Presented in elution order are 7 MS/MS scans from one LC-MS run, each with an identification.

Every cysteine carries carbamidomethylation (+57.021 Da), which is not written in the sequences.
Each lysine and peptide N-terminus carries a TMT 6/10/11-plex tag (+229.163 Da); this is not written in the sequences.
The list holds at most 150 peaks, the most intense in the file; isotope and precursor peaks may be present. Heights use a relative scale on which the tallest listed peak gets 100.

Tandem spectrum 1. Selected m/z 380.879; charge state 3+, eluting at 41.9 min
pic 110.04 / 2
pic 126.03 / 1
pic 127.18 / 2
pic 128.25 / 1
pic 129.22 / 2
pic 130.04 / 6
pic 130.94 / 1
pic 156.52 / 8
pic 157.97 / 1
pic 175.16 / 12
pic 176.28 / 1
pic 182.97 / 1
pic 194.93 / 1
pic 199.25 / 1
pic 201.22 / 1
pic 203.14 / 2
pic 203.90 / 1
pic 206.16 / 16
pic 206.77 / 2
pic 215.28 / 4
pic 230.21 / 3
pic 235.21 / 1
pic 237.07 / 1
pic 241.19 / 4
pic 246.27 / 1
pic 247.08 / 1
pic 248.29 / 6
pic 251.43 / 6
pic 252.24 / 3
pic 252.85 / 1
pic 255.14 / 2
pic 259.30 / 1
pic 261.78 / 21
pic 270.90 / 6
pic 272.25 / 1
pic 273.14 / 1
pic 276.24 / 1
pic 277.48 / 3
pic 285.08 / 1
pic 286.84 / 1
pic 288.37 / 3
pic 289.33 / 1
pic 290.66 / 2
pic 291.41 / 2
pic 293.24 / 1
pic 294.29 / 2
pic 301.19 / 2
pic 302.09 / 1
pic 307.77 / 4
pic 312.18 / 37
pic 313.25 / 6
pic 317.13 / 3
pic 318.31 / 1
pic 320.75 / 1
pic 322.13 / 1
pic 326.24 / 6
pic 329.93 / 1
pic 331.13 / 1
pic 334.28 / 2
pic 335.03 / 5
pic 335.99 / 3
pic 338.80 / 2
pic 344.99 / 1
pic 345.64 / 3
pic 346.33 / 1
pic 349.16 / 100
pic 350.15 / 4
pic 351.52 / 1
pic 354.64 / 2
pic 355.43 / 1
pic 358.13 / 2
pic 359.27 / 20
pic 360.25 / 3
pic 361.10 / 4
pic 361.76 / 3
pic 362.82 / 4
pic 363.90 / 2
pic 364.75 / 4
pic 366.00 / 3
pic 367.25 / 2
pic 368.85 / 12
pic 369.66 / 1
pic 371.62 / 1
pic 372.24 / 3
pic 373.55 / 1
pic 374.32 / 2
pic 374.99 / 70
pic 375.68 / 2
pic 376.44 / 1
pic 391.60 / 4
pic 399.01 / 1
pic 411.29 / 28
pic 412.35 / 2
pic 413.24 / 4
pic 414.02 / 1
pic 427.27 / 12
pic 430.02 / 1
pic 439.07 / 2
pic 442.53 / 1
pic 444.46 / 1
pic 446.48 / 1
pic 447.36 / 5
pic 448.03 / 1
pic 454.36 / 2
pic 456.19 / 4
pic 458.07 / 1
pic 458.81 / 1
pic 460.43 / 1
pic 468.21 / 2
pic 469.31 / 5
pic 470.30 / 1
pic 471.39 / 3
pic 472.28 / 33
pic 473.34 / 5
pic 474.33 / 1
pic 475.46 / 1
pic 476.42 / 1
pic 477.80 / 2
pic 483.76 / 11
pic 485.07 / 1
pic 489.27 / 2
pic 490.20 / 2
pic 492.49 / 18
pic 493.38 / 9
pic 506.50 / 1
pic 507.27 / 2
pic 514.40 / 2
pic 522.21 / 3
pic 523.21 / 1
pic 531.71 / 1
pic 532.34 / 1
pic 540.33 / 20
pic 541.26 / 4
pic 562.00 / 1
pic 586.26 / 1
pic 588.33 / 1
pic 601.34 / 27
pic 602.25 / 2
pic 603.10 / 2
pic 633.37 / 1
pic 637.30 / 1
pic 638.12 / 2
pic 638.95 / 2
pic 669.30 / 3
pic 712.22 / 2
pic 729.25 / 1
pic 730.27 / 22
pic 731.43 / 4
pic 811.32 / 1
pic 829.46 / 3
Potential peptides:
#1 ELEEVHR: 99%
What each peak is:
374.99	parent-H2O^3+
312.18	y2
472.28	b2
411.29	y3
601.34	b3
730.27	b4
261.78	y4-H2O^2+ or y6^3+
540.33	y4
359.27	b1
206.16	y3^2+
175.16	y1
483.76	b6^2+
156.52	y2^2+
473.34	b2 iso1
731.43	b4 iso1
541.26	y4 iso1
360.25	b1 iso1
829.46	b5
669.30	y5
412.35	y3 iso1
110.04	immonium H
602.25	b3 iso1

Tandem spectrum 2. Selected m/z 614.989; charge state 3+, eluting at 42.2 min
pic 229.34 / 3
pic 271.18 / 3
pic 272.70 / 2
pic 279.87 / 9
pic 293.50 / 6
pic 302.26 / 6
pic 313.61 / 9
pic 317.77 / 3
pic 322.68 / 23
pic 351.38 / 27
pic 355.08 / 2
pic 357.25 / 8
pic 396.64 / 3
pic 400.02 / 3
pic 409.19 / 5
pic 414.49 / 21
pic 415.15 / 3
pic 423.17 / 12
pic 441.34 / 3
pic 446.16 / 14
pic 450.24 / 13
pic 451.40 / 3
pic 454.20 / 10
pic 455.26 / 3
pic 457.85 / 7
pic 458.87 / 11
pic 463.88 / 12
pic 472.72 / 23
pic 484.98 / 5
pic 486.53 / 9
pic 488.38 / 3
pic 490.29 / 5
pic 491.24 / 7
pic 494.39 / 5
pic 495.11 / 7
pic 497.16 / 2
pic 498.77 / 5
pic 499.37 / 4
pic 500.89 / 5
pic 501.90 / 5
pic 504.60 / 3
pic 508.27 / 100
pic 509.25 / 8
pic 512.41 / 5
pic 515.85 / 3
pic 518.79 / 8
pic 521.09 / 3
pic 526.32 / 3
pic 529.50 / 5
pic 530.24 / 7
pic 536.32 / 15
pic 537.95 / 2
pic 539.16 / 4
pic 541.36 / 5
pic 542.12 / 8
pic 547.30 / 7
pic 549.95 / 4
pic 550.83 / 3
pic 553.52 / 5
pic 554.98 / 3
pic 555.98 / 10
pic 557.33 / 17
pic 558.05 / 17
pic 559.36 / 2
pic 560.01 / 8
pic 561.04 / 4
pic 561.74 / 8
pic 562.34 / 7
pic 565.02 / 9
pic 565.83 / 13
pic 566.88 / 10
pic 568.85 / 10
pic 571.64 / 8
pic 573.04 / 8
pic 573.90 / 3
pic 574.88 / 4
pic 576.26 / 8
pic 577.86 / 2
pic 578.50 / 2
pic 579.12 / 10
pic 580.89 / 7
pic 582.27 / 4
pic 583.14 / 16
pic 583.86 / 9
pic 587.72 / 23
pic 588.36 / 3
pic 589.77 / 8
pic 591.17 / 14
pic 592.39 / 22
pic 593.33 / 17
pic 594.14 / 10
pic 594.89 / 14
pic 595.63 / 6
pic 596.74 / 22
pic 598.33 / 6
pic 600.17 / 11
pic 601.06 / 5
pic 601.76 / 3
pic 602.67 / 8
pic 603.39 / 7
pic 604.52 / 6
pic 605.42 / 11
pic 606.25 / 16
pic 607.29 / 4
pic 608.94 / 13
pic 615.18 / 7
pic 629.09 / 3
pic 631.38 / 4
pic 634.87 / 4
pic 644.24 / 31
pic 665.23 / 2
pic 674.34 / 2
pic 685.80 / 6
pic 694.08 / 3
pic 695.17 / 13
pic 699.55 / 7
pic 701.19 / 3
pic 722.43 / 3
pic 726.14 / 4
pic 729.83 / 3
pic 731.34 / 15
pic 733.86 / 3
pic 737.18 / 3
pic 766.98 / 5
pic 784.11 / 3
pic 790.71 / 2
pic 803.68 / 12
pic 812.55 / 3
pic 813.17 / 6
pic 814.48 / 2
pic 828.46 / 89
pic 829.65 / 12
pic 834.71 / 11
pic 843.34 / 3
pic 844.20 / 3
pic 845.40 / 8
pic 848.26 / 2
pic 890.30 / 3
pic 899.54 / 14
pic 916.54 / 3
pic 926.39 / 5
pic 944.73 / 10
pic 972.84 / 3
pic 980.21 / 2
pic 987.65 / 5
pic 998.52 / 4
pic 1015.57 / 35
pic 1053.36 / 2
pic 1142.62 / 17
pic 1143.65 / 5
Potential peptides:
#1 RAEDGSVAPSPTSPSR: 99%
What each peak is:
508.27	b8^2+
828.46	y8
1015.57	b8
644.24	y6
351.38	b4^2+
322.68	y6^2+
472.72	b7^2+
1142.62	y12
731.34	y7
899.54	y9
446.16	y4
450.24	y9^2+
423.17	b6^2+
829.65	y8 iso1
845.40	b6
547.30	y5
1143.65	y12 iso1

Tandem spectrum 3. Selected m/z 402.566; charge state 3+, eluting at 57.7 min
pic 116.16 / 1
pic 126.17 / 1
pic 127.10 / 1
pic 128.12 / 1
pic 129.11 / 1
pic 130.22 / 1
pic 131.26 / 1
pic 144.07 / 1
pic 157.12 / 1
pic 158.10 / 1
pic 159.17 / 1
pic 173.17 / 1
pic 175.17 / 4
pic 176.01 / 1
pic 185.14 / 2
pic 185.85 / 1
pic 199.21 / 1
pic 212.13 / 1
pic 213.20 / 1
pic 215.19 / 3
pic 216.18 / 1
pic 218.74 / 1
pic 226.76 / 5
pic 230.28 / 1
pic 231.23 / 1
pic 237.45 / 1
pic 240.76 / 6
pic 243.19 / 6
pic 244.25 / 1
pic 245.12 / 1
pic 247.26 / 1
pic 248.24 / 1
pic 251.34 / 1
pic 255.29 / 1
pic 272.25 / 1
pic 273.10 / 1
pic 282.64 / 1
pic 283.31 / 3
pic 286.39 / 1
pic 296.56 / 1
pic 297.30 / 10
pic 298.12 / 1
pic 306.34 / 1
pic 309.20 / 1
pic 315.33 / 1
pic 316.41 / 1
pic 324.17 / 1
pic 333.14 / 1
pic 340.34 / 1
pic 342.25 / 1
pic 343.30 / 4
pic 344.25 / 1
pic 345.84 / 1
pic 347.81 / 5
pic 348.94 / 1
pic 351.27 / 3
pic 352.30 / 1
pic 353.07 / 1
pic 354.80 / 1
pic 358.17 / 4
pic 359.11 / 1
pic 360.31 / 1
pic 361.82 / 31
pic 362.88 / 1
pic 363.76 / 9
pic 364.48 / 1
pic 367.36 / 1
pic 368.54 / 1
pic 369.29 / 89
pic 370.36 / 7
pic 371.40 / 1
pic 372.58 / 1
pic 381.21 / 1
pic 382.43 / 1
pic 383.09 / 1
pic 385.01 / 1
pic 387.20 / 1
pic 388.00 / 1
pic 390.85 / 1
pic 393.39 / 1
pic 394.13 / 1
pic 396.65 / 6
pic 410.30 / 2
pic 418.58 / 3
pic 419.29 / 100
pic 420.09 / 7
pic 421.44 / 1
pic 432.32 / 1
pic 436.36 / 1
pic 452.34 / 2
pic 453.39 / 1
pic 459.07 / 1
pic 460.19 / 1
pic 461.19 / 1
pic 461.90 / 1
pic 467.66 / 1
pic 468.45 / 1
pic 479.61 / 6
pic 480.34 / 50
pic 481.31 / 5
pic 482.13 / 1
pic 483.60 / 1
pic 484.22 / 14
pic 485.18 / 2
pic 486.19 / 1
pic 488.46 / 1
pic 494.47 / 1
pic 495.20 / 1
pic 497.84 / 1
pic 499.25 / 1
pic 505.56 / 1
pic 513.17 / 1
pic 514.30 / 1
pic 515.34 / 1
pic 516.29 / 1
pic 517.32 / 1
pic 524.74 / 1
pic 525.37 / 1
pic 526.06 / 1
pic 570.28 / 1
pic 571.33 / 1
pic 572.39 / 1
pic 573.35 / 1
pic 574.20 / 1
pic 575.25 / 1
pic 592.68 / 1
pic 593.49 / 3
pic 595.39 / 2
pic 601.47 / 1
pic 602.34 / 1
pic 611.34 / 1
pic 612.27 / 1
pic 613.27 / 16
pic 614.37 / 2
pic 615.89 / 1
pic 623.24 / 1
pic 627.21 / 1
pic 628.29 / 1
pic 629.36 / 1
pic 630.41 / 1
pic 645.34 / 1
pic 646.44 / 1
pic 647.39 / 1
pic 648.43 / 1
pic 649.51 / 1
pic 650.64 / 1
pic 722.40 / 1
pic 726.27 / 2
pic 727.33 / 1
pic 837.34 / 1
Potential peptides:
#1 LHIEDPPR: 99%
What each peak is:
419.29	b5^2+
369.29	y3
480.34	b2
361.82	b4^2+
613.27	y5
484.22	y4
297.30	b3^2+
363.76	y6^2+
370.36	y3 iso1
240.76	b2^2+
396.65	parent-H2O^3+
481.31	b2 iso1
175.17	y1
343.30	b1
351.27	y3-H2O
593.49	b3
452.34	a2
614.37	y5 iso1
485.18	y4 iso1
352.30	y3-H2O iso1

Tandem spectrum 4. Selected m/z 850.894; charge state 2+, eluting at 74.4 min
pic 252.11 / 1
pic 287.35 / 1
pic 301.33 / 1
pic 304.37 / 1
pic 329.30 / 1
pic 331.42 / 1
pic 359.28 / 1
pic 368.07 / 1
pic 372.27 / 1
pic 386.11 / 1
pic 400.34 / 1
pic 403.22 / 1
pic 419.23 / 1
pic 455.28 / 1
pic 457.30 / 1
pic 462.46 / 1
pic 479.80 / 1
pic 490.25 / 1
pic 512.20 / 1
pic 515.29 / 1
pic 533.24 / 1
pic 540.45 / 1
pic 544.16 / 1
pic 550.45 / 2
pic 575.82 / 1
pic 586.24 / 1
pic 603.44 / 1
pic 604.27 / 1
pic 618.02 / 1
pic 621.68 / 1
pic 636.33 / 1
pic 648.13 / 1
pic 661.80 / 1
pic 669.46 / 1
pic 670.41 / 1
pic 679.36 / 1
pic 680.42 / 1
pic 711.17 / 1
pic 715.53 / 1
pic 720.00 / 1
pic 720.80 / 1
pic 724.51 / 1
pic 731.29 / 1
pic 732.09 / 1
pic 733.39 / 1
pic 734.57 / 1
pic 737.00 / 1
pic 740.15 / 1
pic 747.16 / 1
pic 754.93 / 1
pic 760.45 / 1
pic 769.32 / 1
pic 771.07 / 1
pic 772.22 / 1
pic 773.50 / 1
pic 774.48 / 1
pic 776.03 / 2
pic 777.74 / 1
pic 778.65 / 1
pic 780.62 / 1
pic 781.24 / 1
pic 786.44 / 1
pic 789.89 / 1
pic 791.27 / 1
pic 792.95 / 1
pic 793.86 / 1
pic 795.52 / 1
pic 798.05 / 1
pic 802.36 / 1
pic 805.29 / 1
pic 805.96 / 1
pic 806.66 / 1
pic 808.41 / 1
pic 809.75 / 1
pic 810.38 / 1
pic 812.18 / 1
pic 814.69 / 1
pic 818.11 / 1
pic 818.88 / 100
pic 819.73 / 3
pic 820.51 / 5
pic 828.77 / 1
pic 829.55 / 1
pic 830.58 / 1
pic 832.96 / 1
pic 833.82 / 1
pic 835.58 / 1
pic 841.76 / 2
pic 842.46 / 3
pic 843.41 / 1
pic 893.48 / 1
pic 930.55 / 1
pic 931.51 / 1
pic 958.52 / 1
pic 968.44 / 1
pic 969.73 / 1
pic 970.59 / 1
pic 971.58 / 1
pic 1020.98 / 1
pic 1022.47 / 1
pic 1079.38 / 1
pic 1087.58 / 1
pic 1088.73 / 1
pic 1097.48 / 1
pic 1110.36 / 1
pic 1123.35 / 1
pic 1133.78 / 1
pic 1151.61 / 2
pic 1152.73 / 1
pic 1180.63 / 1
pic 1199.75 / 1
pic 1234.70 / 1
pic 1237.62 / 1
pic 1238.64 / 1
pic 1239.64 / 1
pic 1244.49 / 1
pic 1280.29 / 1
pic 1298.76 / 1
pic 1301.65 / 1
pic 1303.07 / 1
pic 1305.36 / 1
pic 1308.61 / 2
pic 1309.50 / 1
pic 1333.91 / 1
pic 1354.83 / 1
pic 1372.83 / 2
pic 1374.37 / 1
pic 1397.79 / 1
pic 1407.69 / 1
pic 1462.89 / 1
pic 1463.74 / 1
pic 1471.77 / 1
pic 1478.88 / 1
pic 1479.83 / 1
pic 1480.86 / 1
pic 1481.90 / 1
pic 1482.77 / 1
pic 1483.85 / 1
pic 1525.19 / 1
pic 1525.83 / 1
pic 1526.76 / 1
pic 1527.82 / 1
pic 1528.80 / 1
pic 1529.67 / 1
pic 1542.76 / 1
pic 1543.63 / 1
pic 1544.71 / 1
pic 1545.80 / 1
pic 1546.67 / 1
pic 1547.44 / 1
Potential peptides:
#1 VAGM[Oxidation]ECEEFVER: 90%
What each peak is: no assignments

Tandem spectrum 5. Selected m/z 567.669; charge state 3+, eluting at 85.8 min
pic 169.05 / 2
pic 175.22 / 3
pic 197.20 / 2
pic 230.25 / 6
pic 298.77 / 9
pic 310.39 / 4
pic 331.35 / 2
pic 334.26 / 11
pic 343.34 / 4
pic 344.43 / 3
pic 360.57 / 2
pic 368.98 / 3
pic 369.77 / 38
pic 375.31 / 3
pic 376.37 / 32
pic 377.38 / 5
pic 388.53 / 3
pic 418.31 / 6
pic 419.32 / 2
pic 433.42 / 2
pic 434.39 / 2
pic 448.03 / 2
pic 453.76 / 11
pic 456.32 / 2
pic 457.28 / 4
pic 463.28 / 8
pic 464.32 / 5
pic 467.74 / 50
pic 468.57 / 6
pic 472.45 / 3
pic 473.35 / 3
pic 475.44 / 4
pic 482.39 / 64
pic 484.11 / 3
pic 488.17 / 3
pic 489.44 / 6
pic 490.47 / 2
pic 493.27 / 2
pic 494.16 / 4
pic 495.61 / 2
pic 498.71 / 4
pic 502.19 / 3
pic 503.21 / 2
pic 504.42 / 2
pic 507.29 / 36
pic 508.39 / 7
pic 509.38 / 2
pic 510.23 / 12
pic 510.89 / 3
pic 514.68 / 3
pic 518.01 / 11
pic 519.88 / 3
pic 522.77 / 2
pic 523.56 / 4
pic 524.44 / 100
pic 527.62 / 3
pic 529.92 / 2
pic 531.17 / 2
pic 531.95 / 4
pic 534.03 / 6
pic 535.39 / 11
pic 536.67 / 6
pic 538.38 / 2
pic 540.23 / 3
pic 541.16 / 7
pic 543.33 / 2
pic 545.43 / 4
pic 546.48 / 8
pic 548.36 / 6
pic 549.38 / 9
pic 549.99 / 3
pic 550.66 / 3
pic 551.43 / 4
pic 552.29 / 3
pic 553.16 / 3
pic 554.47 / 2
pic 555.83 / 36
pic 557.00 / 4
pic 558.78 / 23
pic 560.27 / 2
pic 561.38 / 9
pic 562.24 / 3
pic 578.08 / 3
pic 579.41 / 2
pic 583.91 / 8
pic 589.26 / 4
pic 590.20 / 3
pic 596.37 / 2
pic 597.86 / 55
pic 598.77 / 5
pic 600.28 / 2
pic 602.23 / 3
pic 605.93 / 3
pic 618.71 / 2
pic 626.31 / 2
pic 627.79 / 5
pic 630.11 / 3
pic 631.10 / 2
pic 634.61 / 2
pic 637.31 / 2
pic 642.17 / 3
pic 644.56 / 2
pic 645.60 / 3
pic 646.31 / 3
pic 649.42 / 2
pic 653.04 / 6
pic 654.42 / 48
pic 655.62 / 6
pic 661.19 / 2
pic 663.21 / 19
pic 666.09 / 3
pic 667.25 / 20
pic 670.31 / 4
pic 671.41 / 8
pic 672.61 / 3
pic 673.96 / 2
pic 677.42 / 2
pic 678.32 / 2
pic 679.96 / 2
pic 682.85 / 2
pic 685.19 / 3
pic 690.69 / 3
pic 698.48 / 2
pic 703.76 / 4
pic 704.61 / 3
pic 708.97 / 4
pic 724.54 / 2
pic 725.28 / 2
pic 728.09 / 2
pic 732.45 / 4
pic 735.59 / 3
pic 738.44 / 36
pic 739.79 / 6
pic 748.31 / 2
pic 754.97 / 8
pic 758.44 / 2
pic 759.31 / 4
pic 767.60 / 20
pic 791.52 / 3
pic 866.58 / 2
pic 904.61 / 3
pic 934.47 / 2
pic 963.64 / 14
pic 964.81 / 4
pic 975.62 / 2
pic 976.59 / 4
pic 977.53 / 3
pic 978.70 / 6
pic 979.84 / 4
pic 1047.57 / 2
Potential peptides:
#1 THQAAPVLFMK: 99%
What each peak is:
524.44	b8^2+
482.39	y6^2+
597.86	b9^2+
467.74	b7^2+
654.42	y3
369.77	b5^2+
738.44	b5
507.29	y2
376.37	y1
767.60	y4
667.25	b4
663.21	b10^2+
963.64	y6
334.26	b4^2+
518.01	y7^2+
298.77	b3^2+
508.39	y2 iso1
377.38	y1 iso1
964.81	y6 iso1
596.37	b3
866.58	y5

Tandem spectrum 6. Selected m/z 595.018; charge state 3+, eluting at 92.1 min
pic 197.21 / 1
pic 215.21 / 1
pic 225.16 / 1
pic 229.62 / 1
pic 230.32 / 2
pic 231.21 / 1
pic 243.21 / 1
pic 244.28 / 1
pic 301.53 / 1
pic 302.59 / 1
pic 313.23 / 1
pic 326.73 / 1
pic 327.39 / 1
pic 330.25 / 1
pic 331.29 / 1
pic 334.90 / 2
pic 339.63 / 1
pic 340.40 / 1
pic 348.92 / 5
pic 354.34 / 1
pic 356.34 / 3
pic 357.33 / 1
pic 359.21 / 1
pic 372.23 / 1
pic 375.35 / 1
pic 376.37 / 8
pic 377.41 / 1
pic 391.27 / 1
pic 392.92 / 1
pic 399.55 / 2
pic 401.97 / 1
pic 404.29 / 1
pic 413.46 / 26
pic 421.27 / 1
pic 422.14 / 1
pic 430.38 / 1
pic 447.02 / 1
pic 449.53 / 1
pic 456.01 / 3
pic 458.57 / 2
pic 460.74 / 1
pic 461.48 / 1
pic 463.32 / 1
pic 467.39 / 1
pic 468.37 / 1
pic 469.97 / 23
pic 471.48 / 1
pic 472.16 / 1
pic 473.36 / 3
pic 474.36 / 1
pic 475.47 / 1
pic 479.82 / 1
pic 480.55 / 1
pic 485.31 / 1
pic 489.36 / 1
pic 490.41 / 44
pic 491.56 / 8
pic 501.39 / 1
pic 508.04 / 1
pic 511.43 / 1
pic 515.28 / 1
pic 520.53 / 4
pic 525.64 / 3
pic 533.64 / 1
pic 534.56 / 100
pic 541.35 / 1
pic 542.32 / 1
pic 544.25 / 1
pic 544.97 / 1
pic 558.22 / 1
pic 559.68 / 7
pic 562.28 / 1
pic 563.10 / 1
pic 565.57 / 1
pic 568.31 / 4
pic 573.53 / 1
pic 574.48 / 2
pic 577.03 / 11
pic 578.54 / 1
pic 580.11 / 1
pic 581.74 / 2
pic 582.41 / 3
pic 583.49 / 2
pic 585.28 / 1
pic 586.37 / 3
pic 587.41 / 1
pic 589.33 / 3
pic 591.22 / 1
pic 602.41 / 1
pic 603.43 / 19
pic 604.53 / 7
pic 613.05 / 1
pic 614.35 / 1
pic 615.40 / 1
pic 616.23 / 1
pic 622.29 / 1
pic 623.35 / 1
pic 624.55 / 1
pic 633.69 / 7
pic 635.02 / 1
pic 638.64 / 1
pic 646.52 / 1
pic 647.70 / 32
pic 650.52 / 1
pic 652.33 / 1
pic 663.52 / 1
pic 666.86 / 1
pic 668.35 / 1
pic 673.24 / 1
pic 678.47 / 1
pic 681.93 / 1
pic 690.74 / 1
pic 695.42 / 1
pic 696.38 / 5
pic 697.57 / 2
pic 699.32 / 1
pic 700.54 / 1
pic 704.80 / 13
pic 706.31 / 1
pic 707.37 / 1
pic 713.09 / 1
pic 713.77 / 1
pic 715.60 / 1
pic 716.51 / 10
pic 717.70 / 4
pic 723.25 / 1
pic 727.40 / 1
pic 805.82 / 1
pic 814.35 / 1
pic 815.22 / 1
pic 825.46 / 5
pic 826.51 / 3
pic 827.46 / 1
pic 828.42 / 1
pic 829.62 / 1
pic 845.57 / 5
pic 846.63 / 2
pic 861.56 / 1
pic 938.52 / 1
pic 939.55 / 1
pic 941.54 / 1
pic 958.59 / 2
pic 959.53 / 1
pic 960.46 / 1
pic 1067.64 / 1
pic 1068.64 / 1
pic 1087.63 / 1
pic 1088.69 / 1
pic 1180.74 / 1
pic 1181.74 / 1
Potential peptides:
#1 EVTHELELINK: 99%
What each peak is:
534.56	b7^2+
490.41	y2
647.70	b9^2+
413.46	b5^2+
469.97	b6^2+
603.43	y3
704.80	b10^2+
716.51	y4
376.37	y1
491.56	y2 iso1
604.53	y3 iso1
825.46	b5
696.38	b4
845.57	y5
348.92	b4^2+
717.70	y4 iso1
473.36	y2-NH3
826.51	b5 iso1
586.37	y3-NH3
846.63	y5 iso1
697.57	b4 iso1
377.41	y1 iso1
474.36	y2-NH3 iso1
587.41	y3-NH3 iso1

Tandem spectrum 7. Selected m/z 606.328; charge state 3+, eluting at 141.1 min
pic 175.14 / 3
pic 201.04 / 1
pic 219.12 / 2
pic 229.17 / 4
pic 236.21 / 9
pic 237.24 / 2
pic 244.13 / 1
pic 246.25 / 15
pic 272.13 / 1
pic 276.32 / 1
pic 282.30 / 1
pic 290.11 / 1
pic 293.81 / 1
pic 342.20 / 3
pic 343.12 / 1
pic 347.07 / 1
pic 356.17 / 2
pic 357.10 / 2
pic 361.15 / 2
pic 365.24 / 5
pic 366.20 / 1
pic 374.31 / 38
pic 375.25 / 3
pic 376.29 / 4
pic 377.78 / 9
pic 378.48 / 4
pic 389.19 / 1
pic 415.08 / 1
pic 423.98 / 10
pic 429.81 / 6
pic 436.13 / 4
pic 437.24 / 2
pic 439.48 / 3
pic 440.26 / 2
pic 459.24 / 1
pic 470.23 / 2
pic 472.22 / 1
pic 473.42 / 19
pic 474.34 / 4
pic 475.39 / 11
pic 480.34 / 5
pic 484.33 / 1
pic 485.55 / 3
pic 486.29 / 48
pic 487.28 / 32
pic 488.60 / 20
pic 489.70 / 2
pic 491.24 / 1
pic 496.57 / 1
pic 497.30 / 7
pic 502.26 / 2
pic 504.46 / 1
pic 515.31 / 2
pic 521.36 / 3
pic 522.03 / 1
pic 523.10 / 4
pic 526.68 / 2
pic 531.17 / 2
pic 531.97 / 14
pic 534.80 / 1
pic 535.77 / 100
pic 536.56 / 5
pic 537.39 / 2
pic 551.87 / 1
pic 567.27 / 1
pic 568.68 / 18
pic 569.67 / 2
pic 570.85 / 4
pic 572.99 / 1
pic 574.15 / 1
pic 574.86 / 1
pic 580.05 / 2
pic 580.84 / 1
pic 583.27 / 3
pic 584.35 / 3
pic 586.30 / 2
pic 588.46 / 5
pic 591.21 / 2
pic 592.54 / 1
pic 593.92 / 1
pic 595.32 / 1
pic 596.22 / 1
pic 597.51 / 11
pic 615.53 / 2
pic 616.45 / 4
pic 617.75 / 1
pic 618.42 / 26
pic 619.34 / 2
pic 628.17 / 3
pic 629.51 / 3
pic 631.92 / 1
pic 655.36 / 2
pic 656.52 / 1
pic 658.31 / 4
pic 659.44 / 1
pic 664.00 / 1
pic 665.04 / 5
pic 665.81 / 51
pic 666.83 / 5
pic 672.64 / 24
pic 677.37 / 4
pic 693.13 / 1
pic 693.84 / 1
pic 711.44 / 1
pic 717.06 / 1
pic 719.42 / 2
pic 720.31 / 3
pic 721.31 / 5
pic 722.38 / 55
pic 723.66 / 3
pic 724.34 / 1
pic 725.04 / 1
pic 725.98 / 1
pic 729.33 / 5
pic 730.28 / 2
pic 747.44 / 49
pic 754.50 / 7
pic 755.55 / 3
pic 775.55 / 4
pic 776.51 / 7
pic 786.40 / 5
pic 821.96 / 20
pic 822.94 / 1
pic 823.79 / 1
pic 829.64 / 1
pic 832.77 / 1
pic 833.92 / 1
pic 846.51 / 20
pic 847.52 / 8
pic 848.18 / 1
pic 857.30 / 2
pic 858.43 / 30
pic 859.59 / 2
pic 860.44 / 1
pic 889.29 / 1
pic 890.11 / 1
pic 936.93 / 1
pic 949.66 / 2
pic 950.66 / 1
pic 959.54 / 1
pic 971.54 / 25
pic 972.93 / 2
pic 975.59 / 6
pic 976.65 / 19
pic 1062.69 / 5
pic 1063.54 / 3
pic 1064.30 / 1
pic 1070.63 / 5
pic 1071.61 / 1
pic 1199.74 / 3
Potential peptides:
#1 IEADAELVEMLQAR: 99%
What each peak is:
535.77	b8^2+
722.38	b11^2+
665.81	b10^2+
747.44	y6
486.29	b7^2+
374.31	y3
858.43	b6
618.42	y5
971.54	b7
821.96	b13^2+
846.51	y7
246.25	y2
423.98	y7^2+
847.52	y7 iso1
1070.63	b8
480.34	y8^2+
229.17	y2-NH3
1199.74	b9
375.25	y3 iso1
175.14	y1
859.59	b6 iso1
619.34	y5 iso1
1071.61	b8 iso1

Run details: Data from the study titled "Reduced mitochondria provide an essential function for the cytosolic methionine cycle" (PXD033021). The analysed material came from Paratrimastix pyriformis. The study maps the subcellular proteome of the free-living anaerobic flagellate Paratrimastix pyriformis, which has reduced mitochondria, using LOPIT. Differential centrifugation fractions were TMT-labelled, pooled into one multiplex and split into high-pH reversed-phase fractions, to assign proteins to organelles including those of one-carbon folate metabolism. Recorded for this sample: material: cells; tmt channels: differential centrifugation subcellular fractions (LOPIT). Proteins were digested with trypsin. Spectra were acquired by CID fragmentation; the instrument was Orbitrap Fusion. Fragments were measured at unit resolution, so match them within 0.5 m/z.